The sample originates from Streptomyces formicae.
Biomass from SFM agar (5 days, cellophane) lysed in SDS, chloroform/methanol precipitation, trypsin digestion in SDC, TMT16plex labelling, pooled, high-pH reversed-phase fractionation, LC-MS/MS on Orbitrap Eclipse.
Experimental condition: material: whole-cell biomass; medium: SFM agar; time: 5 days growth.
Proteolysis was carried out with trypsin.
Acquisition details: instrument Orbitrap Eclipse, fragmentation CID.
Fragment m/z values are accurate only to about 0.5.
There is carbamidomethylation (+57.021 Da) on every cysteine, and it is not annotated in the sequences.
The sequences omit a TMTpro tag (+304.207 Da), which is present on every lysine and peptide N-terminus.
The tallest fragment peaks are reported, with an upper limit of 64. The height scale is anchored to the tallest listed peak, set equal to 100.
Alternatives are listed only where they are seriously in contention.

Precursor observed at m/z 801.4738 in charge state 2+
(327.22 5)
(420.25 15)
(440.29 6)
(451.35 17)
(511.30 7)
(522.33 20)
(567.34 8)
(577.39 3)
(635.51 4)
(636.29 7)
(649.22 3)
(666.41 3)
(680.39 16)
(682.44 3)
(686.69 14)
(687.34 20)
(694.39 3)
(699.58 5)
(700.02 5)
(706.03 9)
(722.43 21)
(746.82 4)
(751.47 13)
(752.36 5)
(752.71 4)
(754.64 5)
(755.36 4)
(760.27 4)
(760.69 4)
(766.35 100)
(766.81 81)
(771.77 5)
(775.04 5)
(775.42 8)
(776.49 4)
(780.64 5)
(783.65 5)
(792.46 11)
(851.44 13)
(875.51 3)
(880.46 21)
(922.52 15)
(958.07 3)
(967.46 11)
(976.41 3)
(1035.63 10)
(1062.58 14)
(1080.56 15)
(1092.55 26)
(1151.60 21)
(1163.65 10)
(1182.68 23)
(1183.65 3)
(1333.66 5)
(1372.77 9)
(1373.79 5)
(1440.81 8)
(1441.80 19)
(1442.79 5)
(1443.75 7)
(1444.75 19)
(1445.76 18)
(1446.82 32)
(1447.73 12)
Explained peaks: 451.35: y1, 522.33: y2, 635.51: y3, 722.43: y4, 851.44: y5, 922.52: y6, 1035.63: y7, 1182.68: y8, 420.25: b1, 567.34: b2, 680.39: b3, 751.47: b4, 880.46: b5, 967.46: b6, 1080.56: b7, 1151.60: b8, 1062.58: b7-H2O, 792.46: parent-H2O(2+), 752.36: b4 13C, 1183.65: y8 13C
Best hit: DFLAESIAK
Estimated probability: 99%
Mods: only the fixed ones
Elemental formula: C61[13C]14H122N12[15N]4O21
Precursor error: +0.6 ppm
Matched intensity: 35%
Bond coverage: 8 of 8
Species: Streptomyces formicae